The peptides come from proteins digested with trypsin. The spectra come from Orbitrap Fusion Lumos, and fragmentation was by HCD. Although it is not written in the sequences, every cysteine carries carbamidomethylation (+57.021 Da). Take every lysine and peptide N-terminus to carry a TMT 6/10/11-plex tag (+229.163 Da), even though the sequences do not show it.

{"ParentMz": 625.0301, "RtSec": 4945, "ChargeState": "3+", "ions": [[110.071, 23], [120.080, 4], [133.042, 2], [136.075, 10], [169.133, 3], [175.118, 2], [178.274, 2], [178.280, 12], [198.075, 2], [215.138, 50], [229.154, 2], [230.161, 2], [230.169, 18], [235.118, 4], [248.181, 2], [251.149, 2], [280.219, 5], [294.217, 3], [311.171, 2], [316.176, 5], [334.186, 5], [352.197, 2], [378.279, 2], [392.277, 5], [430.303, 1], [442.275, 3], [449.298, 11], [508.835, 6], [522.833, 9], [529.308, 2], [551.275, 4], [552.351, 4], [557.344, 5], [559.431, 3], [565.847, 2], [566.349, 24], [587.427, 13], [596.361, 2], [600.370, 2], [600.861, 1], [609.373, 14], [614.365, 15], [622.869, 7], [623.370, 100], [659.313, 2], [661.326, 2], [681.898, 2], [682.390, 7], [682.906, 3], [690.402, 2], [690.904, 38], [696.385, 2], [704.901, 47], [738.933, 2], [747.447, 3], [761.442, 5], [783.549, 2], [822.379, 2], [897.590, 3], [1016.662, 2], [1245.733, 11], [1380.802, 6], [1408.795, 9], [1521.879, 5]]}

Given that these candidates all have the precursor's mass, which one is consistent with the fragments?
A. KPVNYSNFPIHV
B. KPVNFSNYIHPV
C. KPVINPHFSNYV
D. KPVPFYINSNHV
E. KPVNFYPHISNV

KPVNFSNYIHPV, labeled B.

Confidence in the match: 99%
Fragment matches:
110.07	Imm-H
120.08	Imm-F
136.08	Imm-Y
215.14	y2
230.17	whole tag
235.12	int(HP)
251.15	int(IH)
294.22	b1^2
311.17	int(PVN)
334.19	y3-H2O
352.20	y3
392.28	b3^2
449.30	b4^2
522.83	b5^2
557.34	b6-H2O^2
559.43	a1
566.35	b6^2
587.43	b1
614.37	b7-H2O^2
623.37	b7^2
659.31	int(PVNFSN)
696.39	b8-NH3^2
704.90	b8^2
761.44	b9^2
783.55	b3
897.59	b4
1245.73	b7
1380.80	a8
1408.80	b8
1521.88	b9